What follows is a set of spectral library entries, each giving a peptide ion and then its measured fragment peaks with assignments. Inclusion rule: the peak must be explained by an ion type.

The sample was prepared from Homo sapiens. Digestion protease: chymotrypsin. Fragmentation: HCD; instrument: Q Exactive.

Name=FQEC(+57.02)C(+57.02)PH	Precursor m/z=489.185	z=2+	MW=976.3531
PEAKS
120.081		100 immonium F
133.043		5 immonium C(cam)
156.077		22 y_1
235.119		13 y_2-H2O
248.140		2 a_2
253.129		44 y_2
258.109		2 int. QE
259.108		11 b_2-NH3
276.134		15 b_2
287.099		2 y_4 2+
395.151		2 y_3-H2O
405.181		2 b_3
406.644		11 y_6-H2O 2+
413.160		8 y_3
573.191		11 y_4
684.222		14 y_5-H2O
702.233		24 y_5
813.265		20 y_6-NH3
830.295		3 y_6
$$$$
Estimated probability: 99%

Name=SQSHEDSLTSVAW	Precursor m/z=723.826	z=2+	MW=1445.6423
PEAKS
159.092		24 immonium W
159.112		7 int. SV-CO
187.107		7 int. SV
201.123		10 int. SL
205.097		100 y_1
215.139		8 int. LT
216.098		6 b_2
276.134		83 y_2
442.687		9 b_8 2+
484.209		14 b_9-H2O 2+
493.215		7 b_9 2+
527.725		29 b_10-H2O 2+
536.729		6 b_10 2+
569.231		10 b_5
577.257		8 b_11-H2O 2+
684.257		12 b_6
753.276		8 b_7-H2O
771.287		20 b_7
856.383		7 a_8
866.364		20 b_8-H2O
884.369		26 b_8
967.411		18 b_9-H2O
985.420		15 b_9
1054.442		56 b_10-H2O
1072.453		25 b_10
1153.514		37 b_11-H2O
1171.517		14 b_11
1242.558		25 b_12
$$$$
Estimated probability: 99%

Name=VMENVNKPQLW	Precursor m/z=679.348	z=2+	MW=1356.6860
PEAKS
159.091		16 immonium W
203.121		100 a_2
205.097		42 y_1
231.116		51 b_2
318.181		20 y_2
339.203		25 int. PQL
474.200		19 b_4
543.293		48 y_4
671.391		16 y_5
785.432		44 y_6
998.543		23 y_8
1127.586		29 y_9
$$$$
Estimated probability: 99%

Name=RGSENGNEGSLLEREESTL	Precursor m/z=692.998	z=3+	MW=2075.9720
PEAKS
132.102		63 y_1
189.087		33 int. ST
233.149		64 y_2
422.681		30 b_8 2+
485.703		16 b_10-H2O 2+
544.243		19 b_5
601.269		22 b_6
715.311		44 b_7
734.367		23 y_6
750.362		16 b_14 2+
814.885		21 b_15 2+
844.352		26 b_8
863.410		65 y_7
879.406		100 b_16 2+
901.380		21 b_9
913.917		52 b_17-H2O 2+
922.921		54 b_17 2+
964.440		40 b_18-H2O 2+
970.389		46 b_10-H2O
973.445		44 b_18 2+
976.495		73 y_8
988.406		54 b_10
1089.578		20 y_9
1101.491		36 b_11
1233.634		17 y_11
$$$$
Estimated probability: 99%